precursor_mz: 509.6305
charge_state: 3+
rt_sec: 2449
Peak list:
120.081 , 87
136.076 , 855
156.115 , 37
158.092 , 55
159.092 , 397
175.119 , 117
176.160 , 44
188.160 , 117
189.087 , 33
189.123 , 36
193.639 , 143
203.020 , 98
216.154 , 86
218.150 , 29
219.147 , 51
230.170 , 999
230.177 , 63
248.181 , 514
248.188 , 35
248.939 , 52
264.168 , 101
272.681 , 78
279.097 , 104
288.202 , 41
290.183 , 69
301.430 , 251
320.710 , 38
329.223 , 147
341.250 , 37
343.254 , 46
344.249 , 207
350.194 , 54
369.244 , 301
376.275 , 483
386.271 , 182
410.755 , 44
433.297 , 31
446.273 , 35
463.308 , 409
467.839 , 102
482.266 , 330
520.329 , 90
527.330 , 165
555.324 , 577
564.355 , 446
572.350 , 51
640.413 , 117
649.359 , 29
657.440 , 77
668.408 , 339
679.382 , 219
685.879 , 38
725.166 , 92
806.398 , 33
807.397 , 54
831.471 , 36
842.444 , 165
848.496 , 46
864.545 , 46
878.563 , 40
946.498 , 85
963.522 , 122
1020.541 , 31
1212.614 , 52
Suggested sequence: (tmt)-RWIYDTSK(tmt) - 99%
Mods: a TMT 6/10/11-plex tag on the N-terminus and a TMT 6/10/11-plex tag on K8
Chemical formula: C65[13C]8H113N15[15N]2O18
Precursor mass error: +2.5 ppm
Intensity explained: 62%
Cleavages seen: 7 of 7
Residues the ladder does not order: none
Fragment annotation: 136.076 [immonium Y] | 159.092 [immonium W] | 189.087 [int TS] | 193.639 [b1++] | 230.170 [tag ion] | 279.097 [int YD] | 376.275 [y1] | 386.271 [b1] | 463.308 [y2] | 482.266 [b5++] | 555.324 [b2-NH3] | 564.355 [y3] | 572.350 [b2] | 657.440 [a3] | 668.408 [b3-NH3] | 679.382 [y4] | 831.471 [b4-NH3] | 842.444 [y5] | 848.496 [b4] | 946.498 [b5-NH3] | 963.522 [b5]

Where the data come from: The specimen is from Mus musculus. Sample details: run type: fraction series; material: hippocampus; time: 12 months of age; extract: RIPA-insoluble fraction (8 M urea, 2% SDS); tmt mix: wild type and N40K transgenic; fraction: 29. For digestion, trypsin was used. Spectra were recorded on Q Exactive HF using HCD fragmentation.